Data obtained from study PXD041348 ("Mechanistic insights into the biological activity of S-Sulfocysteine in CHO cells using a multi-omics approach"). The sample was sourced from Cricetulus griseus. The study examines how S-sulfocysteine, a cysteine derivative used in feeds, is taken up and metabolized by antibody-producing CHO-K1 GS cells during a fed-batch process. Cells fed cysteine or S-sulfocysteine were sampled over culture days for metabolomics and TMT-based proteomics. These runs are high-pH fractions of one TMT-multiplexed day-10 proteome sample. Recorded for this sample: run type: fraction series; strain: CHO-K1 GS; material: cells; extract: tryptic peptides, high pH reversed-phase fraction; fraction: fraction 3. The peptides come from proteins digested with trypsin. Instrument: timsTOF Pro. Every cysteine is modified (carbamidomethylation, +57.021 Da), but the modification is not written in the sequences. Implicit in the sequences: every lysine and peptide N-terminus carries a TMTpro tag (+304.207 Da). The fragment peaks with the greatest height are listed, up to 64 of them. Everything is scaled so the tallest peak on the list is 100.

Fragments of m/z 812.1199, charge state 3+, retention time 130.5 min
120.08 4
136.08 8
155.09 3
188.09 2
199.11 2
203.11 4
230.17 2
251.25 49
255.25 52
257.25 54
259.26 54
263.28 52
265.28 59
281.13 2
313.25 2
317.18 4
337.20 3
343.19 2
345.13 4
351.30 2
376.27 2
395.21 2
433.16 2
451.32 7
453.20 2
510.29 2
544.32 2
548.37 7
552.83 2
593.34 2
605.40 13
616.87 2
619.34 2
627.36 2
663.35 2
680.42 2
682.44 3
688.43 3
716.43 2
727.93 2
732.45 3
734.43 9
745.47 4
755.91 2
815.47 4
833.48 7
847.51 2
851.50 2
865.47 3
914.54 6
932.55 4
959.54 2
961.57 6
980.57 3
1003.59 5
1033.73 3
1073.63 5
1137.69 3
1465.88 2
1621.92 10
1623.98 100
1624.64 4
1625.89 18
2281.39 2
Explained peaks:
451.32 y(1)+ +K
548.37 y(2)+ +P
605.40 y(3)+ +G
734.43 y(4)+ +E
847.51 y(5)+ +L
1073.63 y(7)+ +PE
619.34 b(2)+ +WQ
732.45 b(3)+ +L
833.48 b(4)+ +T
932.55 b(5)+ +V
1003.59 b(6)+ +A
716.43 y(4)-H2O+
959.54 y(6)-NH3+
815.47 b(4)-H2O+
914.54 b(5)-H2O+
Hits:
* WQLTVATEQPELEGPK - very likely
PTMs: only the fixed ones | Error: -0.9 ppm | Intensity explained: 12% | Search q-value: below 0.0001 | Order taken from the database: W1-Q2, T7-Q9, P10-E11